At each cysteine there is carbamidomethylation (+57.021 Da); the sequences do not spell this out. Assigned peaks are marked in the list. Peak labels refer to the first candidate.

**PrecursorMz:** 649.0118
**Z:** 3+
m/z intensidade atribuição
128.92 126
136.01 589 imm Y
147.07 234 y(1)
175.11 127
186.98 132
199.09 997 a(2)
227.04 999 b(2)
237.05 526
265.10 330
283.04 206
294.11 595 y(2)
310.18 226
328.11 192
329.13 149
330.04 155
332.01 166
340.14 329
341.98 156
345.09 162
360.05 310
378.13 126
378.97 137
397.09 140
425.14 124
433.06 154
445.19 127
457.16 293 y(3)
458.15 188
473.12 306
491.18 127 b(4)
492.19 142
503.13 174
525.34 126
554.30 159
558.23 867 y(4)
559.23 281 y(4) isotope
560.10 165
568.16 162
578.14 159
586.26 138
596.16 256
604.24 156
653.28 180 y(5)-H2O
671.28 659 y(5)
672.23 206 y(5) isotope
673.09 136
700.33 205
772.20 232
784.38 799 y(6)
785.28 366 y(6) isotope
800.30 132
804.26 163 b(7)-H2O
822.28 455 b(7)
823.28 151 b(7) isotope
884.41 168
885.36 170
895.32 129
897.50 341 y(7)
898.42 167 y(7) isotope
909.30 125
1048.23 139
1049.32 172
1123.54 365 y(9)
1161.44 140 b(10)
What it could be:
* ILYTTDDPEILLTYFK	very strong
Modifications: none
Molecular formula: C93H141N17O28
Calculated monoisotopic mass: 1944.0132 Da
Matched intensity: 53%
Cleavages seen: 10 of 15
Protein's organism: Trichodesmium erythraeum
Observed mass: 1944.014 Da

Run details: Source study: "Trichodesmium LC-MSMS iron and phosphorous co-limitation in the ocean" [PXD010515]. Organism: Trichodesmium erythraeum IMS101. Experimental condition: strain: IMS101. Protein cleavage by trypsin. Spectra from Orbitrap Fusion. The fragment scans are low resolution (about ±0.5 m/z).